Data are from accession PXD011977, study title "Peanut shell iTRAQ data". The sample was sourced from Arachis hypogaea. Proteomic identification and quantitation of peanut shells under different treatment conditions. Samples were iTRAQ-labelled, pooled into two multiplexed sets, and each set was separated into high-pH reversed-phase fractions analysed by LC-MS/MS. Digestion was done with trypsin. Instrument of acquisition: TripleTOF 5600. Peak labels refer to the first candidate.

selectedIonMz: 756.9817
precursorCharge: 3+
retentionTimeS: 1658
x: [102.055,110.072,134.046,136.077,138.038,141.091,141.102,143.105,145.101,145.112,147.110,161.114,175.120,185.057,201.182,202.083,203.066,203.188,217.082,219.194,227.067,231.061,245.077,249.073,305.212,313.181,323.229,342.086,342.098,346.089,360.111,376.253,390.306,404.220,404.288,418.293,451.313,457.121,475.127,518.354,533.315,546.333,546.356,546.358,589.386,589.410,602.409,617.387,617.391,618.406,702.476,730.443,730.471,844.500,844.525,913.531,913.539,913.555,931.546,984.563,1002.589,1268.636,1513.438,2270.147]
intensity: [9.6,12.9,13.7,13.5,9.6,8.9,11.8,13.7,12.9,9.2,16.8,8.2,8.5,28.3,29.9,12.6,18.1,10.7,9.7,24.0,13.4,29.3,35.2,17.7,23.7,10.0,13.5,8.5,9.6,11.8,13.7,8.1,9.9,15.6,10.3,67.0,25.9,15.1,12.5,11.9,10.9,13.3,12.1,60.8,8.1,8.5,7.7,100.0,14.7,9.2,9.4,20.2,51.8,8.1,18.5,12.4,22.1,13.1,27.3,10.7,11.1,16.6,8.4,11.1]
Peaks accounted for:
* 102.055 = Imm-E
* 134.046 = y1
* 231.061 = y2-H2O
* 249.073 = y2
* 305.212 = intact tag
* 346.089 = y3-H2O
* 390.306 = a1
* 418.293 = b1
* 475.127 = y4-H2O
* 518.354 = a2
* 546.356 = b2
* 589.386 = a3
* 617.391 = b3
* 730.471 = b4
* 844.525 = b5
* 913.539 = b6-H2O
* 931.546 = b6
* 984.563 = b7-H2O
* 1002.589 = b7
Likeliest peptide: (itraq8)-LQALNSAAGGDEDDDEDDD, probability 0.99
Modifications: an iTRAQ 8-plex tag on the N-terminus | Calculated mass: 2267.9456 Da | Error: -9.9 ppm | Protein: Large ribosomal subunit protein uL18 C-terminal eukaryotes domain-containing protein (Ahy_B02g057460, A0A445ACF8) | Neutral mass: 2267.923 Da